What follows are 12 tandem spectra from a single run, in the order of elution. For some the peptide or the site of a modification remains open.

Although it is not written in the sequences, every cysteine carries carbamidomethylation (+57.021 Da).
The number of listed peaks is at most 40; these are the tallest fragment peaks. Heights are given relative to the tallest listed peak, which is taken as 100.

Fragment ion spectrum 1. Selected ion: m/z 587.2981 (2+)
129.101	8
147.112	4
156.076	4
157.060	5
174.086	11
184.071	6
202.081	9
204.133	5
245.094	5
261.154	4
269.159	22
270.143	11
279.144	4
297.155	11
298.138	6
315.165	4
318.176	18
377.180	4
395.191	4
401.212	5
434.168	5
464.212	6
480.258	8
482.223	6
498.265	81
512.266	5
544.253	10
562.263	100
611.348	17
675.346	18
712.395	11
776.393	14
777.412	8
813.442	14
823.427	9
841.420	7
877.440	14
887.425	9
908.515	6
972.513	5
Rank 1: NSLT(-18.01)TLPM(+15.99)GGGK
Match probability: 0.80
Measured neutral mass: 1172.582 Da
Fragment matches:
129.101	8	y1-18
147.112	4	y1
156.076	4	unknown
157.060	5	unknown
174.086	11	a2
184.071	6	b2-18
202.081	9	b2
204.133	5	y2
245.094	5	int PM(+15.99)
261.154	4	y3
269.159	22	unknown
270.143	11	unknown
279.144	4	unknown
297.155	11	b3-18
298.138	6	b3-17
315.165	4	b3
318.176	18	y4
377.180	4	unknown
395.191	4	unknown
401.212	5	y5-64
434.168	5	unknown
464.212	6	unknown
480.258	8	unknown
482.223	6	b5-17
498.265	81	y6-64
512.266	5	unknown
544.253	10	unknown
562.263	100	y6
611.348	17	y7-64
675.346	18	y7
712.395	11	y8-64
776.393	14	y8
777.412	8	unknown
813.442	14	unknown
823.427	9	unknown
841.420	7	y9-18
877.440	14	unknown
887.425	9	unknown
908.515	6	y10-64
972.513	5	y10

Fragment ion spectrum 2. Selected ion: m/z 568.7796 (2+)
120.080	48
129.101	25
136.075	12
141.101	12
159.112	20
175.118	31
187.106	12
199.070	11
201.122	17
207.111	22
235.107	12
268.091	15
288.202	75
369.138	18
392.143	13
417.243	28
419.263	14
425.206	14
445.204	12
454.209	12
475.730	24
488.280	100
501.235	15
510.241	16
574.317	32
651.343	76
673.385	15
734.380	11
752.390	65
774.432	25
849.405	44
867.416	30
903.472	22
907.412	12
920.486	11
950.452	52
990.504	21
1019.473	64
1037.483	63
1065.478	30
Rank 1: VSTD(-18.01)TYAEIR
Match probability: 0.65
Also possible: VST(-18.01)DTYAEIR 0.25
Measured neutral mass: 1135.545 Da
Fragment matches, assuming the first:
120.080	48	unknown
129.101	25	unknown
136.075	12	imm. Y
141.101	12	unknown
159.112	20	a2
175.118	31	y1
187.106	12	b2
199.070	11	int TD(-18.01)
201.122	17	unknown
207.111	22	int YA-28
235.107	12	int YA
268.091	15	unknown
288.202	75	y2
369.138	18	unknown
392.143	13	unknown
417.243	28	y3
419.263	14	unknown
425.206	14	y7^2
445.204	12	unknown
454.209	12	unknown
475.730	24	y8^2
488.280	100	y4
501.235	15	unknown
510.241	16	y9-18^2
574.317	32	unknown
651.343	76	y5
673.385	15	unknown
734.380	11	y6-18
752.390	65	y6
774.432	25	unknown
849.405	44	y7
867.416	30	unknown
903.472	22	unknown
907.412	12	unknown
920.486	11	unknown
950.452	52	y8
990.504	21	unknown
1019.473	64	y9-18
1037.483	63	y9
1065.478	30	unknown

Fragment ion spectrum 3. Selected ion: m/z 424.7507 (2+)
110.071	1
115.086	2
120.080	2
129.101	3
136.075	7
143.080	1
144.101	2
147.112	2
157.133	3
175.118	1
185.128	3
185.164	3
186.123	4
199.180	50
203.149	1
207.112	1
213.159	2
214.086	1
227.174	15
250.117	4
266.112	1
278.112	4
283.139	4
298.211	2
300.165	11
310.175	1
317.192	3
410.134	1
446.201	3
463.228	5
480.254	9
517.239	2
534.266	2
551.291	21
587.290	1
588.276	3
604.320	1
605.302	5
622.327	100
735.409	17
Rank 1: LLAAYNR(+28.03)
Match probability: 0.90
Molecular formula: C39H65N11O10; Error: -5.6 ppm; Cleavages seen: 6 of 6; Measured neutral mass: 847.487 Da
Fragment matches:
110.071	1	unknown
115.086	2	int AA-28
120.080	2	unknown
129.101	3	unknown
136.075	7	imm. Y
143.080	1	int AA
144.101	2	unknown
147.112	2	unknown
157.133	3	int LA-28
175.118	1	unknown
185.128	3	int LA
185.164	3	unknown
186.123	4	y1-17
199.180	50	a2
203.149	1	y1
207.112	1	unknown
213.159	2	unknown
214.086	1	unknown
227.174	15	b2
250.117	4	int YN-28
266.112	1	unknown
278.112	4	int YN
283.139	4	unknown
298.211	2	b3
300.165	11	y2-17
310.175	1	unknown
317.192	3	y2
410.134	1	unknown
446.201	3	unknown
463.228	5	y3-17
480.254	9	y3
517.239	2	unknown
534.266	2	y4-17
551.291	21	y4
587.290	1	unknown
588.276	3	unknown
604.320	1	unknown
605.302	5	y5-17
622.327	100	y5
735.409	17	y6

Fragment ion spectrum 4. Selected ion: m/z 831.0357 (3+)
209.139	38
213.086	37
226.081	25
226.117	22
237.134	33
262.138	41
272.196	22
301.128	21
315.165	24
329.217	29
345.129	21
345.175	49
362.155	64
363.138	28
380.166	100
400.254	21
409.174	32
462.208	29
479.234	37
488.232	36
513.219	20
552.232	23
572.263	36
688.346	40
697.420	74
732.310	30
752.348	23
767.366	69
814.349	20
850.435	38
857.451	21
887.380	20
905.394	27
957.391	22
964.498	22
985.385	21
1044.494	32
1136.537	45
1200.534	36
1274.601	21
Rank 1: NQHVYHGGNFHGDYISLE(+14.02)M(+15.99)DK
Match probability: 0.40
Measured neutral mass: 2490.085 Da
Fragment matches:
209.139	38	unknown
213.086	37	unknown
226.081	25	b2-17
226.117	22	unknown
237.134	33	unknown
262.138	41	y2
272.196	22	unknown
301.128	21	unknown
315.165	24	unknown
329.217	29	unknown
345.129	21	unknown
345.175	49	y3-64
362.155	64	b3-18
363.138	28	b3-17
380.166	100	b3
400.254	21	unknown
409.174	32	y3
462.208	29	b4-17
479.234	37	b4
488.232	36	y4-64
513.219	20	unknown
552.232	23	y4
572.263	36	y9^2
688.346	40	y6-64
697.420	74	unknown
732.310	30	b13^2
752.348	23	y6
767.366	69	unknown
814.349	20	unknown
850.435	38	unknown
857.451	21	unknown
887.380	20	unknown
905.394	27	b16-17^2
957.391	22	unknown
964.498	22	y8-64
985.385	21	unknown
1044.494	32	unknown
1136.537	45	y10-64
1200.534	36	y10
1274.601	21	unknown

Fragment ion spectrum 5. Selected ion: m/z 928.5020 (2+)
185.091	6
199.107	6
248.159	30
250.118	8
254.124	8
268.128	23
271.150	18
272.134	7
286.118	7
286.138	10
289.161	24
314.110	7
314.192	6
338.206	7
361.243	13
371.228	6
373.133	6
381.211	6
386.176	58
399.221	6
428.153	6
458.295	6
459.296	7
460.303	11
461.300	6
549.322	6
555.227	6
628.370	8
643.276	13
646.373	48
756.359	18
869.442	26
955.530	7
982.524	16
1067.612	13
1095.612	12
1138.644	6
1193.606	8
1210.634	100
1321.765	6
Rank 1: NRN(+0.98)GAEILLLDPSTITK
Match probability: 0.98
Molecular formula: C80H138N22O28; Error: -8.4 ppm; Cleavages seen: 11 of 16; Measured neutral mass: 1854.989 Da
Fragment matches:
185.091	6	int PS
199.107	6	unknown
248.159	30	y2
250.118	8	unknown
254.124	8	b2-17
268.128	23	int PST-18
271.150	18	b2
272.134	7	int RN(+0.98)
286.118	7	unknown
286.138	10	int PST
289.161	24	unknown
314.110	7	unknown
314.192	6	unknown
338.206	7	unknown
361.243	13	y3
371.228	6	unknown
373.133	6	int N(+0.98)GAE
381.211	6	unknown
386.176	58	b3
399.221	6	int PSTI
428.153	6	unknown
458.295	6	unknown
459.296	7	unknown
460.303	11	unknown
461.300	6	unknown
549.322	6	y5
555.227	6	unknown
628.370	8	unknown
643.276	13	b6
646.373	48	y6
756.359	18	b7
869.442	26	b8
955.530	7	unknown
982.524	16	b9
1067.612	13	a10
1095.612	12	b10
1138.644	6	unknown
1193.606	8	b11-17
1210.634	100	b11
1321.765	6	unknown

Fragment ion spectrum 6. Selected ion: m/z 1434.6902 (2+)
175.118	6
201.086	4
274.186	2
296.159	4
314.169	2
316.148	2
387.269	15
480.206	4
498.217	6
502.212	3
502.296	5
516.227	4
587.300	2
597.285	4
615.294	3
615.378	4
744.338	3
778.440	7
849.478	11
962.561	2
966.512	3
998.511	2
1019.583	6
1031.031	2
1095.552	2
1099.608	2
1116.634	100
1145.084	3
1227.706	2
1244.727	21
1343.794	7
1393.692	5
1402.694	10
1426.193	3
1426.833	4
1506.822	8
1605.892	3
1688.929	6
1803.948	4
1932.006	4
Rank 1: EALSDVEEGADM(+15.99)VM(+31.99)VKPGIAYLDIVR
Match probability: 0.90
Molecular formula: C123H202N30O44S2; Error: -9.6 ppm; Cleavages seen: 20 of 25; Measured neutral mass: 2867.366 Da
Fragment matches:
175.118	6	y1
201.086	4	b2
274.186	2	y2
296.159	4	b3-18
314.169	2	b3
316.148	2	int LSD
387.269	15	y3
480.206	4	unknown
498.217	6	b5-18
502.212	3	unknown
502.296	5	y4
516.227	4	b5
587.300	2	a6
597.285	4	b6-18
615.294	3	b6
615.378	4	y5
744.338	3	b7
778.440	7	y6
849.478	11	y7
962.561	2	y8
966.512	3	y18-64^2
998.511	2	y18^2
1019.583	6	y9
1031.031	2	unknown
1095.552	2	unknown
1099.608	2	y10-17
1116.634	100	y10
1145.084	3	unknown
1227.706	2	y11-17
1244.727	21	y11
1343.794	7	y12
1393.692	5	unknown
1402.694	10	parent-64^2
1426.193	3	parent-17^2
1426.833	4	unknown
1506.822	8	y13
1605.892	3	y14
1688.929	6	y15-64
1803.948	4	y16-64
1932.006	4	y18-64

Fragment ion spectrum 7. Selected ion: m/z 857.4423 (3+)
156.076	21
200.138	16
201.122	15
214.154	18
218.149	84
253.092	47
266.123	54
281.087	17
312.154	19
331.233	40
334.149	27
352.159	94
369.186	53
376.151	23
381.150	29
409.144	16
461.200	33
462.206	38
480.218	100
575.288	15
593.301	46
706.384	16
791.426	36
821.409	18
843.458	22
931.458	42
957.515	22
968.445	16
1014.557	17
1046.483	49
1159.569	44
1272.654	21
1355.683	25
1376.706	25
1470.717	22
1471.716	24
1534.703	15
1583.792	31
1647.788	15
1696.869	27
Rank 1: VDHQILDM(+15.99)LIDNTRVPFTDIAK
Match probability: 0.90
Molecular formula: C113H184N30O36S; Error: -6.2 ppm; Cleavages seen: 10 of 21; Measured neutral mass: 2569.305 Da
Fragment matches:
156.076	21	unknown
200.138	16	y2-18
201.122	15	y2-17
214.154	18	unknown
218.149	84	y2
253.092	47	int DH
266.123	54	int HQ
281.087	17	unknown
312.154	19	unknown
331.233	40	y3
334.149	27	b3-18
352.159	94	b3
369.186	53	unknown
376.151	23	int LDM(+15.99)
381.150	29	int DHQ
409.144	16	unknown
461.200	33	int PFTD
462.206	38	b4-18
480.218	100	b4
575.288	15	b5-18
593.301	46	b5
706.384	16	b6
791.426	36	y7
821.409	18	b7
843.458	22	unknown
931.458	42	unknown
957.515	22	unknown
968.445	16	b8
1014.557	17	unknown
1046.483	49	unknown
1159.569	44	unknown
1272.654	21	unknown
1355.683	25	unknown
1376.706	25	y12
1470.717	22	unknown
1471.716	24	unknown
1534.703	15	unknown
1583.792	31	unknown
1647.788	15	unknown
1696.869	27	unknown

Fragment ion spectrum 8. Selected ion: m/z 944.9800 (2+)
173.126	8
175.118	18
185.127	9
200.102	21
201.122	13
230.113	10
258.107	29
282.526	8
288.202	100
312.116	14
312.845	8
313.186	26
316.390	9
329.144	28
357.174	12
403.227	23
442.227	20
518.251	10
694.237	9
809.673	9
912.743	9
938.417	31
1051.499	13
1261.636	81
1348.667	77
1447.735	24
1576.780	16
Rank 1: IAQEVSPLLSEFGN(+0.98)DIR
Match probability: 0.98
Molecular formula: C83H133N21O29; Error: -6.5 ppm; Cleavages seen: 11 of 16; Measured neutral mass: 1887.945 Da
Fragment matches:
173.126	8	int LS-28
175.118	18	y1
185.127	9	b2
200.102	21	int AQ
201.122	13	int LS
230.113	10	int QE-28
258.107	29	int QE
282.526	8	unknown
288.202	100	y2
312.116	14	unknown
312.845	8	unknown
313.186	26	b3
316.390	9	unknown
329.144	28	int AQE
357.174	12	int QEV
403.227	23	y3
442.227	20	b4
518.251	10	y4
694.237	9	unknown
809.673	9	unknown
912.743	9	unknown
938.417	31	y8
1051.499	13	y9
1261.636	81	y11
1348.667	77	y12
1447.735	24	y13
1576.780	16	y14

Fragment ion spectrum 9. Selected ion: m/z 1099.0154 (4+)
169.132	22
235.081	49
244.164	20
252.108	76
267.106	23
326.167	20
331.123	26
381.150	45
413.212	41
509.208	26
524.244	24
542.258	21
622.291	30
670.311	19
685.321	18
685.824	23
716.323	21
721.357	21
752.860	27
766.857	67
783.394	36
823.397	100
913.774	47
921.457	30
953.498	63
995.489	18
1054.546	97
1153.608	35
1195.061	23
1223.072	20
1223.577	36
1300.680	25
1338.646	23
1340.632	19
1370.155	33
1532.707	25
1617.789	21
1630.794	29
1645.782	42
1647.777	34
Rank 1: NHEQLVTEFRDYIPVFENETNDAGSADFVTGLLQEHEK as its M+1 isotope
Match probability: 0.90
Molecular formula: C193H287N51O67; Cleavages seen: 19 of 37; Measured neutral mass: 4392.032 Da (M+1 peak)
Fragment matches:
169.132	22	unknown
235.081	49	b2-17
244.164	20	unknown
252.108	76	b2
267.106	23	int HE
326.167	20	unknown
331.123	26	int TND
381.150	45	b3
413.212	41	y3
509.208	26	b4
524.244	24	y4-18
542.258	21	y4
622.291	30	b5
670.311	19	y5
685.321	18	b11^2
685.824	23	b11^2+i
716.323	21	int PVFENE
721.357	21	b6
752.860	27	unknown
766.857	67	b12^2
783.394	36	y6
823.397	100	b13^2
913.774	47	unknown
921.457	30	b15^2
953.498	63	y8
995.489	18	unknown
1054.546	97	y9
1153.608	35	y10
1195.061	23	unknown
1223.072	20	b20-17^2
1223.577	36	b20-17^2+i
1300.680	25	y11
1338.646	23	unknown
1340.632	19	unknown
1370.155	33	unknown
1532.707	25	b12
1617.789	21	a13
1630.794	29	y15
1645.782	42	b13
1647.777	34	y29^2

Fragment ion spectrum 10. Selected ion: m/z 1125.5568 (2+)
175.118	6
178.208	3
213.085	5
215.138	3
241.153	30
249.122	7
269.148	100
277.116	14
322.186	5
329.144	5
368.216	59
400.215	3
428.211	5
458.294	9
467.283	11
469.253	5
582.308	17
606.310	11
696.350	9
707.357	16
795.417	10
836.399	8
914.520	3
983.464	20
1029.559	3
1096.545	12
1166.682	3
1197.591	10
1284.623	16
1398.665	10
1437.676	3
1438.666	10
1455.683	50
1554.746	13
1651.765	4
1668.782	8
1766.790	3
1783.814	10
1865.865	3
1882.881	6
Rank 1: (+26.02)-IEVVDNVGNSTIFETHFFR
Match probability: 0.90
Error: -5.6 ppm; Cleavages seen: 17 of 18; Measured neutral mass: 2249.099 Da
Fragment matches:
175.118	6	y1
178.208	3	unknown
213.085	5	unknown
215.138	3	int TI
241.153	30	a2
249.122	7	int FE-28
269.148	100	b2
277.116	14	int FE
322.186	5	y2
329.144	5	int VDN
368.216	59	b3
400.215	3	unknown
428.211	5	int VVDN
458.294	9	unknown
467.283	11	b4
469.253	5	y3
582.308	17	b5
606.310	11	y4
696.350	9	b6
707.357	16	y5
795.417	10	b7
836.399	8	y6
914.520	3	unknown
983.464	20	y7
1029.559	3	unknown
1096.545	12	y8
1166.682	3	unknown
1197.591	10	y9
1284.623	16	y10
1398.665	10	y11
1437.676	3	y12-18
1438.666	10	y12-17
1455.683	50	y12
1554.746	13	y13
1651.765	4	y14-17
1668.782	8	y14
1766.790	3	y15-17
1783.814	10	y15
1865.865	3	y16-17
1882.881	6	y16

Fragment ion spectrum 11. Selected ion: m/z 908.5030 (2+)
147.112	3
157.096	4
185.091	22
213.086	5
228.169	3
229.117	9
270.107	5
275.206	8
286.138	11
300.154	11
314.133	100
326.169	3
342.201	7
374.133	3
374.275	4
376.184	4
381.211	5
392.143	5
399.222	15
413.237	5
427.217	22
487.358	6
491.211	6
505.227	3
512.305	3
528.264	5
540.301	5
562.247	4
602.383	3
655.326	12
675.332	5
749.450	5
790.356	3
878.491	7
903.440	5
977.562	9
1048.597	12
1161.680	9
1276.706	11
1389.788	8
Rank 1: (+26.02)-TGEILDLAVEFDIVKK
Match probability: 0.90
Error: -6.3 ppm; Cleavages seen: 14 of 15; Measured neutral mass: 1814.991 Da
Fragment matches:
147.112	3	y1
157.096	4	a2
185.091	22	b2
213.086	5	unknown
228.169	3	int VK
229.117	9	int LD
270.107	5	unknown
275.206	8	y2
286.138	11	a3
300.154	11	int GEI
314.133	100	b3
326.169	3	unknown
342.201	7	int ILD
374.133	3	int EFD-18
374.275	4	y3
376.184	4	int VEF
381.211	5	unknown
392.143	5	int EFD
399.222	15	a4
413.237	5	int GEIL
427.217	22	b4
487.358	6	y4
491.211	6	int VEFD
505.227	3	int EFDI
512.305	3	a5
528.264	5	unknown
540.301	5	b5
562.247	4	unknown
602.383	3	y5
655.326	12	b6
675.332	5	unknown
749.450	5	y6
790.356	3	unknown
878.491	7	y7
903.440	5	unknown
977.562	9	y8
1048.597	12	y9
1161.680	9	y10
1276.706	11	y11
1389.788	8	y12

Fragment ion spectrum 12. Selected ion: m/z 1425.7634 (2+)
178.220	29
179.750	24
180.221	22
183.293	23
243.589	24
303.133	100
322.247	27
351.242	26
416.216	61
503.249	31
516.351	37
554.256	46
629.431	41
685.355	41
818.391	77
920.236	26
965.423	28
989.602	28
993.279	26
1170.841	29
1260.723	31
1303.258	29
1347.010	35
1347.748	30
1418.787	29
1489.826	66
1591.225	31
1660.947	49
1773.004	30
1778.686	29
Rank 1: (+26.02)-FEISSLDM(+15.99)IIGIAASGNTPYVLGALKK
Match probability: 0.40
Measured neutral mass: 2849.512 Da
Fragment matches:
178.220	29	unknown
179.750	24	unknown
180.221	22	unknown
183.293	23	unknown
243.589	24	unknown
303.133	100	b2
322.247	27	unknown
351.242	26	unknown
416.216	61	b3
503.249	31	b4
516.351	37	y5
554.256	46	unknown
629.431	41	y6
685.355	41	b6-18
818.391	77	b7
920.236	26	unknown
965.423	28	b8
989.602	28	unknown
993.279	26	unknown
1170.841	29	unknown
1260.723	31	y12
1303.258	29	unknown
1347.010	35	unknown
1347.748	30	y13
1418.787	29	y14
1489.826	66	y15
1591.225	31	unknown
1660.947	49	unknown
1773.004	30	y18
1778.686	29	unknown

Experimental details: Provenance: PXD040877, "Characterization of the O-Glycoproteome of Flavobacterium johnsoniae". Material from Flavobacterium johnsoniae UW101 was analysed. Recorded for this sample: strain: UW101; material: soluble fraction; extract: SDS-PAGE gel bands, trypsin digest. The proteins underwent trypsin digestion. Acquisition was done on Orbitrap Fusion Lumos.